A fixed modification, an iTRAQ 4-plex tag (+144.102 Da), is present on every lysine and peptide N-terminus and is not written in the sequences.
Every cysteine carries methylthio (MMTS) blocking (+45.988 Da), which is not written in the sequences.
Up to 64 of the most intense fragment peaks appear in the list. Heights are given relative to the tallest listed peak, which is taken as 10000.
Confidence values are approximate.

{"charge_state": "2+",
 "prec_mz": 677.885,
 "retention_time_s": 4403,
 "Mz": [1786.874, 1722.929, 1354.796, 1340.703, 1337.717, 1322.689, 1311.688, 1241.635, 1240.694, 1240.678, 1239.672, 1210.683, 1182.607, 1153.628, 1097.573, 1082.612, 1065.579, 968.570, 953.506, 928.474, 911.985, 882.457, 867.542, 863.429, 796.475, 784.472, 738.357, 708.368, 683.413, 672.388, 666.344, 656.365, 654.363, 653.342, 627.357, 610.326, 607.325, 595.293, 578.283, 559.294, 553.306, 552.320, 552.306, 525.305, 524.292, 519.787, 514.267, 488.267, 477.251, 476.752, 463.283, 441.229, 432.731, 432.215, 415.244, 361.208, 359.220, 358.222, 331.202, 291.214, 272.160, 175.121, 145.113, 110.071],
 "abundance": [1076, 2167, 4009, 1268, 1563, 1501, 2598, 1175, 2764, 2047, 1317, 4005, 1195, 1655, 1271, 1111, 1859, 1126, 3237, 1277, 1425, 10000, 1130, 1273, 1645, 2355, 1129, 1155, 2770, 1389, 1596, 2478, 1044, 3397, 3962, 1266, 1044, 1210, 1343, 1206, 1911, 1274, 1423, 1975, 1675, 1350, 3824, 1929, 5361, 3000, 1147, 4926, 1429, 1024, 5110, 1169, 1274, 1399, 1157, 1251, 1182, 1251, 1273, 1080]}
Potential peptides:
  GANTALPAGVALR | very likely
Modified residues: only the fixed ones; Formula: C56[13C]3H103N18[15N]O17; Explained intensity: 14%; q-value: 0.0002; Protein: tRNA pseudouridine synthase A (truA, A0A2W1JZZ4); Protein positions: 86-98; Taxon: Acidithiobacillus ferrooxidans
Fragment matches:
  175.121 y1
  359.220 a3
  488.267 b4
  559.294 b5
  654.363 b6-H2O
  672.388 b6
  683.413 y7
  867.542 y9
  968.570 y10
  1082.612 y11
  1354.796 parent

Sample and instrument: The biological source of the sample is Acidithiobacillus ferrooxidans ATCC 53993. Conditions of this sample: strain: ATCC 53993; material: cells; itraq mix: control (114), adapted to 100 mM CdSO4 (115), 60 min shock in 75 mM CdSO4 (116). Peptides were generated by digestion with trypsin. Instrument used: TripleTOF 5600.